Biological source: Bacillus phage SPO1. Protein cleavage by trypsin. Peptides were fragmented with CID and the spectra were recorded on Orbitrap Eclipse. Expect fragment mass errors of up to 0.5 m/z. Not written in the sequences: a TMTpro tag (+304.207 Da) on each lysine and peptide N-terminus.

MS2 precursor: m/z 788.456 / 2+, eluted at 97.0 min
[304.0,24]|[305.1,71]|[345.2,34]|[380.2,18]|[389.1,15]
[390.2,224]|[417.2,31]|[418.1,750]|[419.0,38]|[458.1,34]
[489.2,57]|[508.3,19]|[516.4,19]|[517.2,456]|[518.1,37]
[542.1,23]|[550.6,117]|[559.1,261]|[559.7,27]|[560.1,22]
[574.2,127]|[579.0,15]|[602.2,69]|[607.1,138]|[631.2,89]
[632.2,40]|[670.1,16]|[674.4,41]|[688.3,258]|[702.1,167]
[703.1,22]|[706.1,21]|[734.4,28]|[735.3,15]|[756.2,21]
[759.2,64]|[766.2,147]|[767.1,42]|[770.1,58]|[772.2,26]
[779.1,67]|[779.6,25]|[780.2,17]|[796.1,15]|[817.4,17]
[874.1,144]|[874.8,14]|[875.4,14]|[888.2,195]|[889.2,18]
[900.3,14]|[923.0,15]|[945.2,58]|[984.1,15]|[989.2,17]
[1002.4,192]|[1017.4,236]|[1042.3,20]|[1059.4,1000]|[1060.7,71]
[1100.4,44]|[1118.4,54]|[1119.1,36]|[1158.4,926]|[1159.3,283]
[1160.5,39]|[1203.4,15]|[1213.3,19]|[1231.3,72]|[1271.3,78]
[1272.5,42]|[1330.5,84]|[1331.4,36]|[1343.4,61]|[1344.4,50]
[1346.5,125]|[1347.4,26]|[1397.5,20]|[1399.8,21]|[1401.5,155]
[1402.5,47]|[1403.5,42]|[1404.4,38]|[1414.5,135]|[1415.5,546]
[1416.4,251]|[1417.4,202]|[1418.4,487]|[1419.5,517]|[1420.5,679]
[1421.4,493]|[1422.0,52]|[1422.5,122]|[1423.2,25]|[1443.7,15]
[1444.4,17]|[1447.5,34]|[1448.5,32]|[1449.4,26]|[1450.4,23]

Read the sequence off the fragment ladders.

The precursor sits at m/z 788.456 with charge 2+, so the neutral mass is 1574.897 Da.

Reading from the C-terminal end, the y series starts at water plus a proton (19.018):
y(n) 345.2: +326.2 = tentatively Y + Y
y(n) 458.1: +112.9 = L/I
y(n) 559.1: +101.0 = T
y(n) 688.3: +129.2 = E
y(n) 874.1: +185.8 = maybe W, or A + D, or E + G, or S + V; order not shown
y(n) 945.2: +71.1 = A
y(n) 1002.4: +57.2 = G
y(n) 1059.4: +57.0 = G
y(n) 1158.4: +99.0 = V
MH+ exceeds the last y ion by 417.5, corresponding to L/I with the terminal +304.21

b-ion ladder, read starting at the N-terminus, from a single proton (1.007):
b1 418.1: +417.1 = L/I with the terminal +304.21
b2 517.2: +99.1 = V
b3 574.2: +57.0 = G
b4 631.2: +57.0 = G
b5 702.1: +70.9 = A
b6 759.2: +57.1 = G
b7 888.2: +129.0 = E
b8 1017.4: +129.2 = E
b9 1118.4: +101.0 = T
b10 1231.3: +112.9 = L/I
b11 1330.5: +99.2 = V
b12 1401.5: +71.0 = A
Gap from the last b ion to MH+ - H2O: 156.4 = R

Spectrum assigned to LVGGAGEETIVAR (calc. 1574.895 Da). The masses do not tell L from I, so that choice is not read from the ladders.

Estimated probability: 0.99
Ions assigned: 345.2 y(3); 390.2 a(1); 418.1 b(1); 419.0 b(1) iso1; 458.1 y(4); 489.2 a(2); 517.2 b(2); 518.1 b(2) iso1; 542.1 y(5)-17; 559.1 y(5); 574.2 b(3); 631.2 b(4); 632.2 b(4) iso1; 688.3 y(6); 702.1 b(5); 703.1 b(5) iso1; 759.2 b(6); 874.1 y(8); 888.2 b(7); 889.2 b(7) iso1; 945.2 y(9); 1002.4 y(10); 1017.4 b(8); 1059.4 y(11); 1100.4 b(9)-18; 1118.4 b(9); 1158.4 y(12); 1159.3 y(12) iso1; 1231.3 b(10); 1330.5 b(11); 1331.4 b(11) iso1; 1401.5 b(12); 1402.5 b(12) iso1